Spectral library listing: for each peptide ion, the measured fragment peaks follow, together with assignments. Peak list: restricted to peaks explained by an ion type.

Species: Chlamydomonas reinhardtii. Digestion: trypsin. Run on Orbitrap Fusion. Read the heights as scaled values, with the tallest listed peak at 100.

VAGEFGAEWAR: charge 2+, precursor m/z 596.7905
120.08 9 imm F
129.07 5 int(AG)
143.12 51 a2+
159.08 4 int(GE-CO)
159.09 4 imm W
171.11 43 b2+
175.12 15 y1+
187.07 13 int(GE)
205.10 5 int(FG)
228.13 23 b3+
246.16 8 y2+
258.11 15 int(AGE)
277.12 4 int(EF)
329.18 11 a4+
334.14 4 int(GEF)
357.18 8 b4+
405.18 6 int(AGEF)
432.23 20 y3+
547.26 5 y10++
689.34 89 y6+
819.38 5 y7-NH3+
836.40 81 y7+
965.45 8 y8+
966.45 9 y8+ isotope
1022.47 100 y9+
1093.50 38 y10+
Assignment confidence: 99%

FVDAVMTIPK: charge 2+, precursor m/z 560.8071
120.08 65 imm F
219.15 100 a2+
226.15 5 y2-H2O+
244.17 43 y2+
247.14 24 b2+
286.14 8 int(VDA)
362.17 12 b3+
589.34 12 y5+
688.40 6 y6+
759.44 10 y7+
874.47 70 y8+
973.54 11 y9+
Assignment confidence: 99%

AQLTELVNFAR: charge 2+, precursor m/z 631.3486
175.12 13 y1+
183.08 30 b2-NH3+
200.10 100 b2+
215.14 11 int(LT)
313.19 19 b3+
344.18 11 int(LTE)
507.27 12 y4+
606.34 40 y5+
719.42 35 y6+
848.46 38 y7+
949.51 99 y8+
1062.59 71 y9+
Assignment confidence: 99%

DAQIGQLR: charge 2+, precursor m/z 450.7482
159.08 45 a2+
175.12 27 y1+
187.07 18 b2+
288.20 16 y2+
315.13 17 b3+
442.23 23 parent-NH3++
456.26 11 y4-NH3+
473.28 100 y4+
586.37 85 y5+
697.40 18 y6-NH3+
714.43 14 y6+
Assignment confidence: 99%

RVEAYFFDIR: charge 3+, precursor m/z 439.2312
120.08 95 b2-NH3++
136.08 67 imm Y
175.12 15 y1+
288.20 100 y2+
385.22 37 b3+
403.23 25 y3+
456.26 57 b4+
550.30 50 y4+
591.32 16 a5+
619.32 52 b5+
697.37 25 y5+
766.39 23 b6+
Assignment confidence: 99%

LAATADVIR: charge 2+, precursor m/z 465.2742
145.10 7 int(AT-CO)
157.13 57 a2+
173.09 5 int(AT)
175.12 14 y1+
185.13 37 b2+
256.17 8 b3+
373.21 6 y7++
387.27 15 y3+
456.27 7 parent-H2O++
502.30 15 y4+
573.34 28 y5+
674.38 33 y6+
727.41 6 y7-H2O+
745.42 100 y7+
798.45 6 y8-H2O+
816.46 40 y8+
Assignment confidence: 99%